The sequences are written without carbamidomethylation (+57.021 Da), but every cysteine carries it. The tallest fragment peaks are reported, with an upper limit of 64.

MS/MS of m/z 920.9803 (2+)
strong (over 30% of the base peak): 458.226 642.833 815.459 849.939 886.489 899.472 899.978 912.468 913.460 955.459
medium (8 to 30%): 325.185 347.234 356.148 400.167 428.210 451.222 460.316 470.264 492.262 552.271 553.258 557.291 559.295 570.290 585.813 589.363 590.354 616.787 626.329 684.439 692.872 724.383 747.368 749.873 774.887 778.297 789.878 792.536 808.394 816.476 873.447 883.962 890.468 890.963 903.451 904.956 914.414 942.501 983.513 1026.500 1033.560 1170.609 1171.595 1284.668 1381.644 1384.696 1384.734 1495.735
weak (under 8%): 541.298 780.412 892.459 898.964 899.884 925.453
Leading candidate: [Carbamyl]-VSLDVNHFAPEELTVK
ID confidence: good
Monoisotopic mass: 1839.9367 Da; Precursor mass error: +5.1 ppm; Bond coverage: 11 of 15; Precursor neutral mass: 1839.946 Da
Identified fragments: b3-H2O (325.185), y3 (347.234), internal-PEE (356.148), b4 (458.226), y4 (460.316), b5 (557.291), y10++ (585.813), y5 (589.363), y11++ (642.833), y13++ (749.873), b14-NH3++ (789.878), b7 (808.394), y7 (815.459), y15++ (849.939), y8 (886.489), parent-NH3++ (912.468), b8 (955.459), b9 (1026.500), y9 (1033.560), y10 (1170.609), y11 (1284.668), b12 (1381.644)

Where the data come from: Organism: Ovis aries. Proteomic profiling of biodegradable small-diameter tissue-engineered vascular grafts explanted from the sheep carotid artery after long-term implantation, to find molecular signatures of graft remodelling or failure. Grafts are compared with intact contralateral carotid arteries from the same animals. Digestion: trypsin. Analysis was carried out on timsTOF Pro.